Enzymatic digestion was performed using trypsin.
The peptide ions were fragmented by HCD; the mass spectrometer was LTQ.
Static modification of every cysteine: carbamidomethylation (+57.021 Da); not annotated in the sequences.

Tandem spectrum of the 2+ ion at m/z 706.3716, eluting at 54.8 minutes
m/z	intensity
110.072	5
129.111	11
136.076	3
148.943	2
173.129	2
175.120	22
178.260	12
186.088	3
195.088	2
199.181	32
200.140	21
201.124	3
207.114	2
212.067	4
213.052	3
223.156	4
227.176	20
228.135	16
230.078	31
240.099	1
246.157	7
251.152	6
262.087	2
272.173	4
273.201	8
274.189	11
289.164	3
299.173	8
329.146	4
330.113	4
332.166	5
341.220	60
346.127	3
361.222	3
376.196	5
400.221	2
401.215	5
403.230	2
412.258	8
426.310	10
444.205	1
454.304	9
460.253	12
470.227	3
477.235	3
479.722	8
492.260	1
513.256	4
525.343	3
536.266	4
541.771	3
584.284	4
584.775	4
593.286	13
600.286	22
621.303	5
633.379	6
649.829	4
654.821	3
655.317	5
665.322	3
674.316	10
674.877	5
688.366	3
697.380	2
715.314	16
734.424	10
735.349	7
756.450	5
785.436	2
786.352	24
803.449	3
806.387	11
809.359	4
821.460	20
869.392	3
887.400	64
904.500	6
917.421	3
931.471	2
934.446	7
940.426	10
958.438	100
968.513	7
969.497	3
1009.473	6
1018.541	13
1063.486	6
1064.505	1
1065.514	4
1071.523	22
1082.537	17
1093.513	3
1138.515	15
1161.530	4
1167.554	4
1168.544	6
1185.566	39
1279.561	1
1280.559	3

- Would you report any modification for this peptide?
  None to report.

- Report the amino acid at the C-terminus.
  Residue: arginine (R).

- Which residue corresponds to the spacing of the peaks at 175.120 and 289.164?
  The observed gap, 114.044, agrees with the residue mass of asparagine (N), 114.043.

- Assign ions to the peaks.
  958.438 y(9); 887.400 y(8); 341.220 b(3); 1185.566 y(11); 199.181 a(2); 786.352 y(7); 600.286 y(5); 175.120 y(1); 1071.523 y(10); 200.140 int IN-CO; 227.176 b(2); 228.135 int IN; 715.314 y(6); 1018.541 b(10)-H2O; 593.286 y(11)(2+); 940.426 y(9)-H2O; 426.310 a(4); 454.304 b(4); 299.173 int NIA; 412.258 int INIA; 479.722 y(9)(2+); 1168.544 y(11)-NH3; 376.196 y(3); 110.072 imm(H); 584.284 y(11)-H2O(2+); 584.775 y(11)-NH3(2+); 513.256 y(4); 536.266 y(10)(2+); 649.829 y(12)(2+); 1167.554 y(11)-H2O; 525.343 b(5); 869.392 y(8)-H2O; 289.164 y(2); 400.221 int NIAT; 444.205 y(8)(2+)

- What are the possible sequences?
  LINIATADSHSNR
Conf.: 99%

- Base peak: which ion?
  That's y(9) at m/z 958.438, in other words the last 9 residues (ATADSHSNR), charge 1+.

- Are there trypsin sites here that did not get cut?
  Missed sites: 0.

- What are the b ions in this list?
  b2, b3, b4 and b5.

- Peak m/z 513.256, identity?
  The m/z 513.256 peak is y(4), meaning the last 4 residues (HSNR), charge 1+.